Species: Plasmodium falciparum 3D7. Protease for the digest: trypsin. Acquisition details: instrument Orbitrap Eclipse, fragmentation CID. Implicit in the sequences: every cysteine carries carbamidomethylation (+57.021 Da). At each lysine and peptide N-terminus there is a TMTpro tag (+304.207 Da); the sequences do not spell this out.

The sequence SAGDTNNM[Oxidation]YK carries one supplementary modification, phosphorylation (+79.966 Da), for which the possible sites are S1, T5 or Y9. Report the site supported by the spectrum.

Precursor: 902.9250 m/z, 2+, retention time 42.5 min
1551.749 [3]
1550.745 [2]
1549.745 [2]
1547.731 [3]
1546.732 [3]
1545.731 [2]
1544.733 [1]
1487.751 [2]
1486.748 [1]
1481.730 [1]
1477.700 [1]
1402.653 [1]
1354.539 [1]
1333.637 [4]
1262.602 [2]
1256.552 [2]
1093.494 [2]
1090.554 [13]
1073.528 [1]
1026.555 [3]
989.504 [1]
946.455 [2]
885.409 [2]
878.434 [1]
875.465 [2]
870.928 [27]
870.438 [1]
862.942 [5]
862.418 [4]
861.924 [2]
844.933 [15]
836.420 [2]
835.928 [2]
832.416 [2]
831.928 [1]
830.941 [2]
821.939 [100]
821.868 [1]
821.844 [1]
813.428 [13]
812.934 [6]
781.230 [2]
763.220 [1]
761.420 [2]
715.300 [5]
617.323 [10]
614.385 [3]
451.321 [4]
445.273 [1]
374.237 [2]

When tested against b4+ at 715.300, y6+ at 1090.554 and y9+ at 1333.637, the placement at S1 holds and the placement at T5 does not. For b4+ at 715.300, y6+ at 1090.554 and y9+ at 1333.637, S1 gives a match and placement on Y9 gives none. The position is S1, as in S[Phospho]AGDTNNM[Oxidation]YK.

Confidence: secure, 99%
What each peak is: y1+ (451.321) | y2+ (614.385) | y3+ (761.420) | y4+ (875.465) | y5+ (989.504) | y6+ (1090.554) | y8+ (1262.602) | y9+ (1333.637) | b4+ (715.300) | b9+ (1354.539) | y6-CH4SO+ (1026.555) | y6-NH3+ (1073.528) | b2-H3PO4+ (445.273) | b4-H3PO4+ (617.323) | b6-H3PO4+ (832.416) | b7-H3PO4+ (946.455) | b8-H3PO4+ (1093.494) | b9-H3PO4+ (1256.552) | prec-CH4SO++ (870.928)